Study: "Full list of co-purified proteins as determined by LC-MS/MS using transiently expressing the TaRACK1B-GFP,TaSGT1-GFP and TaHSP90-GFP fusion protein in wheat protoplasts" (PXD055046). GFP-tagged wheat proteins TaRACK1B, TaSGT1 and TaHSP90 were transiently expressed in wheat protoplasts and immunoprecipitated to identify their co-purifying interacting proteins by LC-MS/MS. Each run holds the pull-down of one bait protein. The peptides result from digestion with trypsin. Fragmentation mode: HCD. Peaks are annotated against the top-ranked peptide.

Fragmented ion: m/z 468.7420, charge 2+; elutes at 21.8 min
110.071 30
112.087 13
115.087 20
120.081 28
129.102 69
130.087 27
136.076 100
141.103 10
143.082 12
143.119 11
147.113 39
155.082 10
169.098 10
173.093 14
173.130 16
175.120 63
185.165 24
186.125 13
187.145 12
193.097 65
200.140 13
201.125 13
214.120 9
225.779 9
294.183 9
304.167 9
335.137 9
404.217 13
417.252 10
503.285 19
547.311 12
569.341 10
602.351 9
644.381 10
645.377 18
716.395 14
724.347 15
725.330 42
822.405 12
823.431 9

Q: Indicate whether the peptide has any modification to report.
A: Negative.

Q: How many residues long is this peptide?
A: A total of 9 residues.

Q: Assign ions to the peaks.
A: y1+ at 147.113, y4+ at 404.217, y5+ at 503.285, y6+ at 602.351, y7+ at 716.395, b3+ at 335.137, y1-H2O+ at 129.102, y1-NH3+ at 130.087, y2-H2O+ at 200.140, y2-NH3+ at 201.125, a2+ at 193.097, imm Y at 136.076

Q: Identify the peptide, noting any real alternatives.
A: GYNVVDAAK, probability 99%

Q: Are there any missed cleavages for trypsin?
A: Count: 0.

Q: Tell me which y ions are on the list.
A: y1, y4, y5, y6 and y7.

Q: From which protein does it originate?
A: Peroxidase (LOC123180481, A0A3B5ZQ45), residues 110 to 118; it is shared, with other genes numbering 1.

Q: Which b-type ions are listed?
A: b3.